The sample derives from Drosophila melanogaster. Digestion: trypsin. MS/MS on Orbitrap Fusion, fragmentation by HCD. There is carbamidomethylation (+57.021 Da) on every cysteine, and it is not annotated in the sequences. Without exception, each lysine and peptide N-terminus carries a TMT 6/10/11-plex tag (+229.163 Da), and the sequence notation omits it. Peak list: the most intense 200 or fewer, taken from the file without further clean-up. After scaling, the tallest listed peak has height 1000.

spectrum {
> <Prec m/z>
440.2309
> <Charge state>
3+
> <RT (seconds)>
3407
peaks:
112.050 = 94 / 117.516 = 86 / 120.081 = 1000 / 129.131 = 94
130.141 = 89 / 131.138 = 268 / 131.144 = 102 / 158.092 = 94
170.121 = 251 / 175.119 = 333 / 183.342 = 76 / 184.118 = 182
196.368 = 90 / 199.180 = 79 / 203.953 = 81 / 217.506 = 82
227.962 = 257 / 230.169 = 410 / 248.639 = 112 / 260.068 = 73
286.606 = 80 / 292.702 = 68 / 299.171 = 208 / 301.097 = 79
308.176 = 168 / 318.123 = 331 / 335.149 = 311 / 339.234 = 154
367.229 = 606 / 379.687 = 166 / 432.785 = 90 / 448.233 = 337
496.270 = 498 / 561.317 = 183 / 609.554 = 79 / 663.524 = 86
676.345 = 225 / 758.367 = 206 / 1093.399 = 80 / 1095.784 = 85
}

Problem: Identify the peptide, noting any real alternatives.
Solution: HEFDLICR
Certainty: very strong, 99%

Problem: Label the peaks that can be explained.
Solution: 120.081 is imm. F; 129.131 is tag reporter; 130.141 is tag reporter; 131.138 is tag reporter; 131.144 is tag reporter; 158.092 is y1-NH3; 175.119 is y1; 184.118 is b1(2+); 230.169 is cleaved tag; 248.639 is b2(2+); 318.123 is y2-NH3; 335.149 is y2; 339.234 is a1; 367.229 is b1; 379.687 is b4(2+); 448.233 is y3; 496.270 is b2; 561.317 is y4; 676.345 is y5; 758.367 is b4

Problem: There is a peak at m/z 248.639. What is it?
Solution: The signal at m/z 248.639 is annotated b2(2+): the first 2 residues (HE), charge 2+.

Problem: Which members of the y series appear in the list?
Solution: y1, y2, y3, y4 and y5.

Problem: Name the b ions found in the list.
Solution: b1, b2 and b4.

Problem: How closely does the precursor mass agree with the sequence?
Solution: By calculation the m/z is 440.2307, which means an error of +0.5 ppm.